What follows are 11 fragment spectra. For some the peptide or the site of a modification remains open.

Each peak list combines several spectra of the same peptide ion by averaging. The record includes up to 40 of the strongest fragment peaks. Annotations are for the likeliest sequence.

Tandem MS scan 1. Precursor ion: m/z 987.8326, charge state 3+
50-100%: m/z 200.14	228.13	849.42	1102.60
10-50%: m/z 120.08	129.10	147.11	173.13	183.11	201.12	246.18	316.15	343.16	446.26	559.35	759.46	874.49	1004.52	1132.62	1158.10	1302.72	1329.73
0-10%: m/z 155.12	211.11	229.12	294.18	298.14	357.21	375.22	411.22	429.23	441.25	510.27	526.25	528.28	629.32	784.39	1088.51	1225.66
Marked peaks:
200.14: a2
1102.60: y10
228.13: b2
1329.73: y12
446.26: y4
874.49: y8
559.35: y5
759.46: y7
246.18: y2
343.16: int(NLD)
201.12: int(LS)
173.13: int(LS-CO)
183.11: int(LS-H2O)
316.15: int(LDS)
129.10: y1-H2O
147.11: y1
229.12: int(LD)
211.11: b2-NH3
375.22: y3
429.23: y4-NH3
357.21: y3-H2O
298.14: int(LDS-H2O)
Putative peptide: QVGDTSVVLSM[Oxidation]DNNRNLDLDSIIAEVK (90%)
Share of listed intensity explained: 72%
Order taken from the database: Q1-V2, G3-R15, N16-L17, D18-L19, S21-I22

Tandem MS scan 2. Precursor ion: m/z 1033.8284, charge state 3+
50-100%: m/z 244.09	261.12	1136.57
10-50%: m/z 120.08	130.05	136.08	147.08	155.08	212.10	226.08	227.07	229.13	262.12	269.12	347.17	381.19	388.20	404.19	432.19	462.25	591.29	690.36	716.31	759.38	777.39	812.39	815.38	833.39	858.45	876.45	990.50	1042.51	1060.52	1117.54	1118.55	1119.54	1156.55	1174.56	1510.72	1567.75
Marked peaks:
1136.57: y11
261.12: y2
244.09: y2-NH3
591.29: int(PGGIHE)
212.10: int(GGP)
120.08: immonium F
147.08: y1
815.38: b10-H2O
833.39: b10
1119.54: y11-NH3
262.12: b3
1174.56: b15
812.39: y7
269.12: int(GGPG)
130.05: y1-NH3
155.08: int(GP)
462.25: int(PGGIH)
716.31: b9-H2O
1060.52: b13
1156.55: b15-H2O
136.08: immonium Y
1042.51: b13-H2O
1510.72: y15
1567.75: y16
1118.55: y11-H2O
1117.54: b14
Putative peptide: FGGFGGPGGVGGLGGPGGFGPGGYPGGIHEVSVNQ (90%)
Share of listed intensity explained: 71%
Order taken from the database: F1-G3, F4-V10, G11-L13, P16-F19, P21-Y24, P25-I28, H29-V33

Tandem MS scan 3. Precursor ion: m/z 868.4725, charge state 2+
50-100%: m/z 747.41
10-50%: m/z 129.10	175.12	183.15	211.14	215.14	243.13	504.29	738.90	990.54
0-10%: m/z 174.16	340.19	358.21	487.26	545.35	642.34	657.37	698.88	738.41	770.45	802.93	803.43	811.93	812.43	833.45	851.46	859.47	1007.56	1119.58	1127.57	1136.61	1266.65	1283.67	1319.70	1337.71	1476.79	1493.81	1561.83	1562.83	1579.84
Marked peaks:
747.41: y12++
175.12: y1
183.15: int(PL-CO)
211.14: int(PL)
504.29: y8++
243.13: b2
738.90: y12-NH3++
215.14: a2
990.54: y8-NH3
1266.65: y10-NH3
1007.56: y8
1119.58: y9-NH3
545.35: y4
358.21: int(PLF)
487.26: int(EPLF)
812.43: y13++ isotope
642.34: y10++
1283.67: y10
1136.61: y9
811.93: y13++
340.19: b3
859.47: prec-H2O++
770.45: y6-NH3
657.37: y5-NH3
1476.79: y12-NH3
803.43: y13-H2O++ isotope
738.41: y12-H2O++
1493.81: y12
802.93: y13-H2O++
1562.83: b13 isotope
1561.83: b13
698.88: y11++
Putative peptide: LEPLFEGYIETLRR (99%)
Share of listed intensity explained: 91%
Order taken from the database: G7-E10, T11-R13

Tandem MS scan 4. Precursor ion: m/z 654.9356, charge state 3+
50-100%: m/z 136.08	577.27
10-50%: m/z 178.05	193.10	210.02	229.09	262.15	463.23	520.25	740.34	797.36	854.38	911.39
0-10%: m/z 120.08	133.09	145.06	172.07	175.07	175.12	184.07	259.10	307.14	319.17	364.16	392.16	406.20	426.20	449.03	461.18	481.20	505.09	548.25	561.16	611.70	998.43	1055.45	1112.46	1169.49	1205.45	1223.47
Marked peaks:
577.27: y7
136.08: immonium Y
520.25: y6
463.23: y5
911.39: y11
262.15: y2
740.34: y8
854.38: y10
229.09: b3
797.36: y9
406.20: y4
364.16: a4
319.17: y3
259.10: int(GGGS)
175.12: y1
1169.49: y15
1223.47: b17
145.06: int(GS)
998.43: y12
172.07: int(GN)
1205.45: b17-H2O
1055.45: y13
392.16: b4
Putative peptide: GGNYGGGSGSGGGSGGGYGGGSGSR (99%)
Share of listed intensity explained: 82%
Order taken from the database: G1-N3, G5-S10

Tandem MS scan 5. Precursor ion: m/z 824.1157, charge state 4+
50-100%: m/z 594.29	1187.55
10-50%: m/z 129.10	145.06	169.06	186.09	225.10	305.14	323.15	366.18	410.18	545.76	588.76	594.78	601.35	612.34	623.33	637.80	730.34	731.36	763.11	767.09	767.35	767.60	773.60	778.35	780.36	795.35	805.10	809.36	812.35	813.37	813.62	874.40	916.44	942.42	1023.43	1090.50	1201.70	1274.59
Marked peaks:
1187.55: y12
323.15: int(GQH)
731.36: y7
637.80: y13++
225.10: int(HS)
813.37: y25+++
916.44: y9
1274.59: y13
366.18: y7++
812.35: b26+++
186.09: int(GQ)
410.18: int(SGQH)
730.34: y15++
545.76: y11++
1090.50: y11
145.06: int(SG)
Putative peptide: QHSSGSGQSPGHDQRGSGSGQSPSSGQHGTGFGR (90%)
Share of listed intensity explained: 41%
Order taken from the database: Q1-S9, P10-S19, G20-Q21, H28-R34

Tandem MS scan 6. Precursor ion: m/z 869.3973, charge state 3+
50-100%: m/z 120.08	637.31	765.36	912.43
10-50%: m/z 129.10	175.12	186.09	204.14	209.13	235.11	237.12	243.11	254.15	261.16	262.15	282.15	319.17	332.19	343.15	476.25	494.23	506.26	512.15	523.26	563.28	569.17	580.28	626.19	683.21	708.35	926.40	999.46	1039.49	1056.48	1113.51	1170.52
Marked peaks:
120.08: immonium F
765.36: y9
637.31: y7
912.43: y10
175.12: y1
1113.51: y13
708.35: y8
235.11: int(FS)
186.09: int(GAG)
1056.48: y12
999.46: y11
580.28: y6
243.11: int(GAGG)
319.17: y3
1170.52: y14
262.15: y2
523.26: y5
Putative peptide: RRSGGGGGRFSSC[Carbamidomethyl]GGGGGSFGAGGGFGSR (90%)
Share of listed intensity explained: 58%
Order taken from the database: R1-G15, G25-F26

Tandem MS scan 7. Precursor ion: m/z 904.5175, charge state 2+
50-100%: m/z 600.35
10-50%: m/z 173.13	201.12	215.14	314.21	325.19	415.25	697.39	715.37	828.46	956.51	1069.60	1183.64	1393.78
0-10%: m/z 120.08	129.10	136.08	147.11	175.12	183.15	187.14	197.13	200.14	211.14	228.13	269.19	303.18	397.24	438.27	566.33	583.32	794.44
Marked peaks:
600.35: y5
1393.78: y12
201.12: b2
697.39: y12++
173.13: a2
956.51: y8
314.21: b3
715.37: y6
215.14: int(LT)
415.25: b4
325.19: int(PLN)
828.46: y7
1183.64: y10
1069.60: y9
175.12: y1
183.15: int(PL-CO)
228.13: int(LN)
211.14: int(PL)
438.27: int(PLNL)
200.14: int(LN-CO)
303.18: y2
566.33: int(PLNLQ)
397.24: b4-H2O
187.14: int(LT-CO)
583.32: y5-NH3
197.13: int(LT-H2O)
Putative peptide: SLLTPLNLQIDPSIQR (99%)
Share of listed intensity explained: 94%
Order taken from the database: S1-L2, P5-L6, P12-I14

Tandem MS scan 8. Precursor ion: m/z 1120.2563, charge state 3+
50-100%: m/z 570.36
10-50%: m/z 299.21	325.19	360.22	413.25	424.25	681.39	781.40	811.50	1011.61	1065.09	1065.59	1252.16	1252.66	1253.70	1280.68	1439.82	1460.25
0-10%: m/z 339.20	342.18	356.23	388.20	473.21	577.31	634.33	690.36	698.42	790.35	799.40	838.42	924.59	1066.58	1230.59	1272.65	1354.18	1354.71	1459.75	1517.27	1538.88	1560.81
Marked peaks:
570.36: y5
1065.59: y20++ isotope
1280.68: y25++
1439.82: y13
1252.66: y24++ isotope
1065.09: y20++
325.19: int(PLN)
681.39: y6-NH3
360.22: y3
781.40: b10-H2O
811.50: y7
1011.61: y9
1460.25: y29++ isotope
1252.16: y24++
424.25: int(PLNV)
838.42: b11-H2O
1538.88: y14
698.42: y6
634.33: b9-H2O
339.20: int(LQP)
799.40: b10
1459.75: y29++
577.31: b8-H2O
1230.59: b15
924.59: y8
342.18: int(VNQ)
Putative peptide: VGGLGGPGGFGPGGYPGGIHEVSVNQSLLQPLNVK (90%)
Share of listed intensity explained: 80%
Order taken from the database: V1-G6, P7-F10, P12-Y15, P16-E21, S23-Q26, P31-L32, N33-K35

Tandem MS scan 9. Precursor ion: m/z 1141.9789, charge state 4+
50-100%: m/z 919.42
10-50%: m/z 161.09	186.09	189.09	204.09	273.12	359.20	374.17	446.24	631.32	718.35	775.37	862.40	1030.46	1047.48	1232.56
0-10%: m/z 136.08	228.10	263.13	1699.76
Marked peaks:
919.42: y10
775.37: y8
1047.48: y11
862.40: y9
359.20: y3
446.24: y4
1232.56: y13
189.09: b2
273.12: int(SGQ)
186.09: int(GQ)
718.35: y7
631.32: y6
374.17: b4
1030.46: y11-NH3
161.09: a2
136.08: immonium Y
228.10: b3-H2O
Putative peptide: TSGQSSTFDQEGSSTGQSSSHGQHGSGSSQSSSYGQQGSGSGQSPSR (60%)

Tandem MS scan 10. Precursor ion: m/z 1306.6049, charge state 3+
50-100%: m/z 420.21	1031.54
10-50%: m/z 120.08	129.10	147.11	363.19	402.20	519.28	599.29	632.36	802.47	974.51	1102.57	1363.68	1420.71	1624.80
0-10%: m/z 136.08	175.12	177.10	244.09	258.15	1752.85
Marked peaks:
420.21: y4
1031.54: y11
519.28: y5
802.47: y8
1102.57: y12
1420.71: y16
120.08: immonium F
632.36: y6
974.51: y10
1624.80: y18
363.19: y3
1363.68: y15
147.11: y1
129.10: y1-H2O
402.20: y4-H2O
1752.85: y20
136.08: immonium Y
258.15: y2-H2O
244.09: b3-H2O
Putative peptide: SSSSSFGSGFGGGYGGGLGAGFGGGLGAGFGGGFAGGDGLLVGSEK (90%)
Share of listed intensity explained: 95%
Order taken from the database: S1-L26, G27-A28, G29-F30, G32-F34, G37-D38, G39-L40, S44-E45

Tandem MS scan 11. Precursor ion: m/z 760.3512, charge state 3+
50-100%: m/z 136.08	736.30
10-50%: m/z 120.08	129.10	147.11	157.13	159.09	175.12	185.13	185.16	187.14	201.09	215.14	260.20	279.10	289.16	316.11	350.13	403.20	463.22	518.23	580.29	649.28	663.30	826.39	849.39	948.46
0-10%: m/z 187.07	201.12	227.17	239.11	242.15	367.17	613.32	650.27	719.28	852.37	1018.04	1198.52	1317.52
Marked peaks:
736.30: y6
849.39: y7
403.20: y3
518.23: y4
649.28: y5
289.16: y2
175.12: y1
948.46: y8
650.27: y5 isotope
719.28: y6-NH3
367.17: int(QTH)
Putative peptide: SQM[Oxidation]QTHISDTSVVLSMDNNR (90%)
Share of listed intensity explained: 41%
Order taken from the database: S1-V12

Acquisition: Source species: Homo sapiens. Dissociation method: HCD.